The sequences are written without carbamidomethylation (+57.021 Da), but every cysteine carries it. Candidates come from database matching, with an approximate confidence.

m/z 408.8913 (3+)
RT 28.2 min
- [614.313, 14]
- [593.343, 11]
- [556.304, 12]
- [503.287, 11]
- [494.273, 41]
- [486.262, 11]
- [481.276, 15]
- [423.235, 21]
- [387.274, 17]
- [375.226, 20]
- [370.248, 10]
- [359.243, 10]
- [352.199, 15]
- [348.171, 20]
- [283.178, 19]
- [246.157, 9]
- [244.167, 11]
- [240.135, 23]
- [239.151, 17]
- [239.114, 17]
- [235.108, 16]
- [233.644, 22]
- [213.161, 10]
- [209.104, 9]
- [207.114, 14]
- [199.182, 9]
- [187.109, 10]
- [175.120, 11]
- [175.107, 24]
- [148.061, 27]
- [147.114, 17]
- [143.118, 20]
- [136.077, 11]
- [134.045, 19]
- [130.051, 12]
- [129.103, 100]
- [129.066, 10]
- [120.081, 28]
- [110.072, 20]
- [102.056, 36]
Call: LTHAAVEQKLD, probability 99%
Precursor error: +0.9 ppm; Matched intensity: 31%; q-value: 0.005; Protein: UspA domain-containing protein (AXG93_3817s1360, A0A176W1T9); Organism: Marchantia polymorpha; Order not fixed by the main ion series: L1-H3, K9-L10
Ion assignments: immonium E 102.056, immonium H 110.072, y1 134.045, b3 352.199, int(QKL) 370.248, y3 375.226, b4 423.235, y4-NH3 486.262, b5 494.273, y4 503.287, b6 593.343, y5-H2O 614.313

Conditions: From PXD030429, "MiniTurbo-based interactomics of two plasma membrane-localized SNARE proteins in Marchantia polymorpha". The biological material was derived from Marchantia polymorpha. The proteins had been digested by trypsin. The spectra come from Q Exactive, and fragmentation was by HCD.